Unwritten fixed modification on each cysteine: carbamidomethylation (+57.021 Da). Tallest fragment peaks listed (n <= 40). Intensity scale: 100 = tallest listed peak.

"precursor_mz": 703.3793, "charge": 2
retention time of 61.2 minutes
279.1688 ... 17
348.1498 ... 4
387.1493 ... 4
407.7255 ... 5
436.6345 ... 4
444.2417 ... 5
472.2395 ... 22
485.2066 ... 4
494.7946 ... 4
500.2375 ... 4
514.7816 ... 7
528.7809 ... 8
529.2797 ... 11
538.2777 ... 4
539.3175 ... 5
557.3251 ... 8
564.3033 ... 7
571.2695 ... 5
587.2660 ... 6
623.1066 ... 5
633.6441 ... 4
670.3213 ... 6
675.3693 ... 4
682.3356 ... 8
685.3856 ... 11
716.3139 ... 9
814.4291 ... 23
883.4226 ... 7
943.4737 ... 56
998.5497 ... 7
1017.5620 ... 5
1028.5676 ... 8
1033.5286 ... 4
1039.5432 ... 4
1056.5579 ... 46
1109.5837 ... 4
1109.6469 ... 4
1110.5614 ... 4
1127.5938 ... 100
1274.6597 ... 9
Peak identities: 279.1688 [y2], 387.1493 [int. QEE], 444.2417 [b4], 472.2395 [b8++], 500.2375 [int. LQEE], 528.7809 [b9++], 539.3175 [b5-H2O], 557.3251 [b5], 564.3033 [b10++], 685.3856 [b6], 814.4291 [b7], 943.4737 [b8], 1028.5676 [a9], 1039.5432 [b9-NH3], 1056.5579 [b9], 1109.5837 [b10-H2O], 1110.5614 [b10-NH3], 1127.5938 [b10], 1274.6597 [b11]
Call: KVESLQEEIAFL (prob. 99%)
Explained intensity: 75%; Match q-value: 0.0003; Taxon: Homo sapiens; Cleavage: one end was not made by the enzyme

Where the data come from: The sample derives from Homo sapiens. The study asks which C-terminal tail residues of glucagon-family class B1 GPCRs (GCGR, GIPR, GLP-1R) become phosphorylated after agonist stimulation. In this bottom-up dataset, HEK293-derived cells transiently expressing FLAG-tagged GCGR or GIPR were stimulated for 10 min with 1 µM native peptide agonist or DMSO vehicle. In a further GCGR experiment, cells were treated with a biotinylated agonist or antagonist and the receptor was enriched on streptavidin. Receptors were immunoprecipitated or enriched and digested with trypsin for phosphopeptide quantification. Sample details: strain: FreeStyle 293-F; material: cells; treatment: vehicle (DMSO); time: 10 min. Protein cleavage by trypsin.